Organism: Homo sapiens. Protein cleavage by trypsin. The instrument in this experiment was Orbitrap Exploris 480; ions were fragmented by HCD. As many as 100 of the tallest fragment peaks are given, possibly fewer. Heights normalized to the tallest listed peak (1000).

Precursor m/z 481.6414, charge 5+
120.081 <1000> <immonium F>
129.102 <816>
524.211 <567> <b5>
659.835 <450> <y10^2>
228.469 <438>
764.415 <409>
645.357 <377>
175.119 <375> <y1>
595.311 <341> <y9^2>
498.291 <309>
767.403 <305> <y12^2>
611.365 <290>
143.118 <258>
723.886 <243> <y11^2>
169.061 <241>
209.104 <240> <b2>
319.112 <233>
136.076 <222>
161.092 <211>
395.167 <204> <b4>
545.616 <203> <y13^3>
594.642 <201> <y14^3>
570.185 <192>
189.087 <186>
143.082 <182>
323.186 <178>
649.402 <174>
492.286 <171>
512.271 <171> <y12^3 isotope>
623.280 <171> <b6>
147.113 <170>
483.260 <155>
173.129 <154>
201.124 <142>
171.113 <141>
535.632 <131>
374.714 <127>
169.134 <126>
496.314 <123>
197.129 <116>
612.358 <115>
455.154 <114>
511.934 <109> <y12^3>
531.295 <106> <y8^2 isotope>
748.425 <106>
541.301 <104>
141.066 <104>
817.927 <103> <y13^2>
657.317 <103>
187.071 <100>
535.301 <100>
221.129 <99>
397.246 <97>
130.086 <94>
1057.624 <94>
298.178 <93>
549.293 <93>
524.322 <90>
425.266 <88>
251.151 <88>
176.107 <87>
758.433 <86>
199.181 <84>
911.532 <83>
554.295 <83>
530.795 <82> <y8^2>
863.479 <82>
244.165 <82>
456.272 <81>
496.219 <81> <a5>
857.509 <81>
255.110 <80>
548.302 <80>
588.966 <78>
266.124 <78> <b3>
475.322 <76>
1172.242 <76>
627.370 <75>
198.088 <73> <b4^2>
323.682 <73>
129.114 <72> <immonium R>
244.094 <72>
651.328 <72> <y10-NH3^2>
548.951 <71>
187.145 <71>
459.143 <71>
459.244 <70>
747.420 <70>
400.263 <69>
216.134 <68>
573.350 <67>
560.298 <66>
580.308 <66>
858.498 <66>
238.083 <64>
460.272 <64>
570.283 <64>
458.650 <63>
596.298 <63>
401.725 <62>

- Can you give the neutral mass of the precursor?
  Evaluating 5 × (m/z − 1.00728) gives 2403.171 Da.

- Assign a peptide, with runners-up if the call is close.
  HAGEEVFTSKEEANFFIHRR
How sure: 99%
Not ruled out: none
Probable second peptide in the scan: EGGGEGGPHLAVLHSVLHR, charge 4, m/z 481.25; its peaks: 187.071: b2; 244.094: b3; 425.266: y3; 611.365: y5; 748.425: y6